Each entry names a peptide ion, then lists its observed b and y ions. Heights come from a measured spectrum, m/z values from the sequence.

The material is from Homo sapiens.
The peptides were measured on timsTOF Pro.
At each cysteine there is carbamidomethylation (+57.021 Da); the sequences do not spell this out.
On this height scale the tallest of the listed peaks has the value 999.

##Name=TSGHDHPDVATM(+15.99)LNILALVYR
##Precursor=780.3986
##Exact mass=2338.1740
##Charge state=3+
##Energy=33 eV
318.130(241) (b6^2)
338.182(335) (y2)
424.274(483) (y7^2)
437.251(369) (y3)
473.704(235) (b9^2)
498.194(174) (b5)
509.223(784) (b10^2)
550.335(704) (y4)
559.747(362) (b11^2)
621.372(630) (y5)
633.264(999) (b12^2)
635.253(221) (b6)
661.879(892) (y11^2)
689.806(503) (b13^2)
697.397(570) (y12^2)
734.456(738) (y6)
746.828(483) (b14^2)
803.370(503) (b15^2)
804.445(221) (y14^2)
847.333(496) (b8)
847.540(335) (y7)
895.431(402) (b17^2)
951.973(275) (b18^2)
961.583(476) (y8)
1017.438(74) (b10)
1074.667(154) (y9)
1076.054(469) (y19^2)
1118.486(268) (b11)
1265.521(235) (b12)

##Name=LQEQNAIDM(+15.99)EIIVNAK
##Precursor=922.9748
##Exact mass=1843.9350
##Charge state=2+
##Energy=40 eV
218.150(859) (y2)
242.150(366) (b2)
332.193(826) (y3)
371.193(153) (b3)
431.261(999) (y4)
499.251(293) (b4)
544.345(806) (y5)
613.294(500) (b5)
657.429(340) (y6)
684.331(293) (b6)
786.472(300) (y7)
797.415(406) (b7)
912.442(140) (b8)
933.507(446) (y8)
1048.534(160) (y9)
1161.618(340) (y10)
1232.656(380) (y11)
1301.604(166) (b11)
1346.698(87) (y12)

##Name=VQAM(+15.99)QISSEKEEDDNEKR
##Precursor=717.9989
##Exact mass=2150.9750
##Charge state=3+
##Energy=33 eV
228.134(833) (b2)
299.171(213) (b3)
303.214(351) (y2)
432.257(444) (y3)
446.207(389) (b4)
517.723(638) (y8^2)
546.299(796) (y4)
574.265(102) (b5)
581.770(916) (y9^2)
646.292(537) (y10^2)
661.326(971) (y5)
689.808(675) (y11^2)
733.324(500) (y12^2)
746.335(500) (b13^2)
776.353(407) (y6)
789.866(999) (y13^2)
803.849(351) (b14^2)
853.895(583) (y14^2)
905.396(222) (y7)
927.413(490) (y15^2)
962.931(490) (y16^2)
989.439(222) (b17^2)
1026.961(231) (y17^2)
1034.438(240) (y8)
1162.533(111) (y9)
1378.608(250) (y11)
1465.640(102) (y12)

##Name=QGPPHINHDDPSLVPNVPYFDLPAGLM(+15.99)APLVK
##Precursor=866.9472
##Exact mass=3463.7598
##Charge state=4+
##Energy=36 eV
506.797(340) (y10^2)
527.355(330) (y5)
563.339(589) (y11^2)
704.834(450) (b13^2)
775.918(539) (y14^2)
824.444(999) (y15^2)
859.916(559) (b16^2)
909.450(969) (b17^2)
915.533(749) (y9)
1012.586(480) (y10)
1170.556(460) (b21^2)
1507.729(280) (b14)

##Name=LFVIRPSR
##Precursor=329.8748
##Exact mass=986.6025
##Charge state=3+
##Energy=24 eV
262.151(476) (y2)
314.698(500) (y5^2)
359.204(605) (y3)
364.232(740) (y6^2)
437.767(999) (y7^2)
515.305(65) (y4)
628.389(253) (y5)

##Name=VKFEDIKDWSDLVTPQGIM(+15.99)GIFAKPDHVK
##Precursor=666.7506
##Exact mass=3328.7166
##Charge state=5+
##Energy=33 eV
375.239(54) (b3)
383.240(380) (y3)
397.730(337) (y7^2)
471.264(521) (y8^2)
595.320(375) (y5)
619.309(407) (b5)
629.834(266) (y11^2)
682.330(999) (b11^2)
686.376(179) (y12^2)
714.887(255) (y13^2)
723.415(212) (y6)
732.393(217) (b6)
738.872(375) (b12^2)
778.916(440) (y14^2)
788.406(516) (b13^2)
794.452(386) (y7)
827.443(559) (y15^2)
927.501(255) (y17^2)
941.520(54) (y8)
975.515(337) (b8)
1111.626(342) (y10)

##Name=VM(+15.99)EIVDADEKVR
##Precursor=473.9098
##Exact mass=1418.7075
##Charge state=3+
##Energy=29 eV
247.111(155) (b2)
274.187(418) (y2)
323.680(344) (y5^2)
359.198(278) (y6^2)
376.154(340) (b3)
402.282(422) (y3)
416.712(351) (y7^2)
466.246(281) (y8^2)
489.238(196) (b4)
522.788(204) (y9^2)
531.325(880) (y4)
587.309(215) (y10^2)
588.306(259) (b5)
646.352(640) (y5)
703.333(211) (b6)
717.389(518) (y6)
832.416(999) (y7)
931.484(562) (y8)
1044.568(233) (y9)

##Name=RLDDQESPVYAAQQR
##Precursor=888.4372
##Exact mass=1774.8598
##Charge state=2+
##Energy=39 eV
303.178(206) (y2)
385.219(221) (b3)
431.236(371) (y3)
500.246(527) (b4)
502.273(999) (y4)
757.348(351) (b6)
844.380(166) (b7)
932.495(146) (y8)
941.432(55) (b8)
1019.527(166) (y9)
1203.564(60) (b10)
1276.628(251) (y11)
1345.638(125) (b12)

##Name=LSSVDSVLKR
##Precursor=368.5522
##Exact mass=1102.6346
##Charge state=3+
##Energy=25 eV
303.214(633) (y2)
408.751(338) (y7^2)
416.298(302) (y3)
515.366(359) (y4)
602.398(604) (y5)
717.425(999) (y6)
816.494(72) (y7)

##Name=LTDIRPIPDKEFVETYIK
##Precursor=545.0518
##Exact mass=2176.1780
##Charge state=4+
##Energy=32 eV
260.197(524) (y2)
330.166(370) (b3)
423.260(419) (y3)
524.308(419) (y4)
578.816(516) (y9^2)
599.351(475) (b5)
636.330(733) (y10^2)
639.856(483) (b11^2)
653.350(467) (y5)
684.856(822) (y11^2)
696.404(999) (b6)
741.398(580) (y12^2)
752.419(653) (y6)
827.446(435) (b14^2)
899.487(419) (y7)
959.501(483) (b16^2)
982.030(637) (y16^2)
1028.530(193) (y8)
1156.625(379) (y9)

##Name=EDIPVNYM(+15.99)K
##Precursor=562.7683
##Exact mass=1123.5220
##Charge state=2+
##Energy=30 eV
245.077(534) (b2)
294.148(418) (y2)
455.214(550) (b4)
457.212(658) (y3)
571.254(85) (y4)
670.323(426) (y5)
767.376(999) (y6)